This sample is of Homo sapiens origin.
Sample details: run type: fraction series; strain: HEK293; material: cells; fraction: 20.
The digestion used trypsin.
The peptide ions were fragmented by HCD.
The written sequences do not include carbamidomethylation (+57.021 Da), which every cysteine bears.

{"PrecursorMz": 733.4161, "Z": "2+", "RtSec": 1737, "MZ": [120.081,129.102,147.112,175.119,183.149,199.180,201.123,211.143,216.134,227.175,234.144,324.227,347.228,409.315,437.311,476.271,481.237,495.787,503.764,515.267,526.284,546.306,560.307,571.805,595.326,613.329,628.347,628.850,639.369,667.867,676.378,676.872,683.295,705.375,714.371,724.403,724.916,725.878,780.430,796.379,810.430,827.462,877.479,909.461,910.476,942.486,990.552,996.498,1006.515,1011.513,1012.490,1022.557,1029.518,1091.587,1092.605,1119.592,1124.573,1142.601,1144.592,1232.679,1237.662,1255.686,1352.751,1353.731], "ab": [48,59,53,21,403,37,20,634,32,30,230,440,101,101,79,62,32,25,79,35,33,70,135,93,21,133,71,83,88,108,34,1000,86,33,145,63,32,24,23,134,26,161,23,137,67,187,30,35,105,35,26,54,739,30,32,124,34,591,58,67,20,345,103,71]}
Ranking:
* IPLLSDLTHQ[Deamidated]ISK (confidence 99%)
Chemical formula: C66H112N16O21; Monoisotopic mass: 1464.8188 Da; Precursor mass error: -0.8 ppm; Share of listed intensity explained: 83%; Cleavages seen: 12 of 12; From protein: Peroxiredoxin-4 (PRDX4, Q13162); Taxon: Homo sapiens; Order not shown by the fragments: none
Labelled peaks: [(676.872, "y12^2"), (1029.518, "y9"), (211.143, "b2"), (1142.601, "y10"), (324.227, "b3"), (183.149, "a2"), (1255.686, "y11"), (234.144, "y2"), (942.486, "y8"), (827.462, "y7"), (714.371, "y6"), (560.307, "b10^2"), (613.329, "y5"), (1119.592, "b10"), (667.867, "y12-H2O^2"), (409.315, "a4"), (347.228, "y3"), (571.805, "y10^2"), (639.369, "b6"), (628.850, "y11^2 M+1"), (437.311, "b4"), (628.347, "y11^2"), (1232.679, "b11"), (724.403, "p-H2O^2"), (476.271, "y4"), (129.102, "y1-H2O"), (147.112, "y1"), (199.180, "internal LL-CO"), (515.267, "y9^2"), (1011.513, "y9-H2O"), (526.284, "internal PLLSD"), (216.134, "y2-H2O"), (481.237, "internal LTHQ[Deamidated]"), (990.552, "b9"), (227.175, "internal LL"), (1012.490, "y9-NH3"), (810.430, "y7-NH3"), (495.787, "b9^2"), (201.123, "internal LS")]